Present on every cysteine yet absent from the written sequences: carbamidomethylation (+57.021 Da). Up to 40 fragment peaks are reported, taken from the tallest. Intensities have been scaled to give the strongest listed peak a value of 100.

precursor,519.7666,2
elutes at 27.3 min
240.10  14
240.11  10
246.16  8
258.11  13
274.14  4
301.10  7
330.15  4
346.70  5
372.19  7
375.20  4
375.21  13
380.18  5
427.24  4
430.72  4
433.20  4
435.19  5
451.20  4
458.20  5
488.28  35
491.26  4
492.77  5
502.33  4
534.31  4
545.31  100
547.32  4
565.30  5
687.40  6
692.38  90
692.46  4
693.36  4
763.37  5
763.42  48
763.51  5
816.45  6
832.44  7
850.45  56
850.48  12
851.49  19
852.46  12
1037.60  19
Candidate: STSAFGLEAR
Probability correct: 99%
PTMs: none | Chemical formula: C44H71N13O16 | Precursor error: +4.3 ppm | Explained intensity: 62% | Bond coverage: 6 of 9 | Neutral mass: 1037.519 Da
Peak annotations:
240.10  14 none
240.11  10 none
246.16  8 none
258.11  13 b3-H2O
274.14  4 none
301.10  7 none
330.15  4 none
346.70  5 y6++
372.19  7 none
375.20  4 y3
375.21  13 none
380.18  5 none
427.24  4 none
430.72  4 none
433.20  4 none
435.19  5 none
451.20  4 none
458.20  5 none
488.28  35 y4
491.26  4 none
492.77  5 none
502.33  4 none
534.31  4 none
545.31  100 y5
547.32  4 none
565.30  5 none
687.40  6 none
692.38  90 y6
692.46  4 none
693.36  4 none
763.37  5 none
763.42  48 y7
763.51  5 none
816.45  6 none
832.44  7 y8-H2O
850.45  56 y8
850.48  12 none
851.49  19 none
852.46  12 none
1037.60  19 none

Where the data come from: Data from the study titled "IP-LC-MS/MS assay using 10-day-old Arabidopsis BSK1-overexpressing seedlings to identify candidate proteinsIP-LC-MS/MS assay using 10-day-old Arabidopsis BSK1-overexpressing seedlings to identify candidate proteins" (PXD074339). Organism of origin: Arabidopsis thaliana. The sample: material: seedlings; time: 10 days; extract: anti-GFP immunoprecipitation. For digestion, trypsin was used. MS instrument: timsTOF Pro | fragmentation: CID.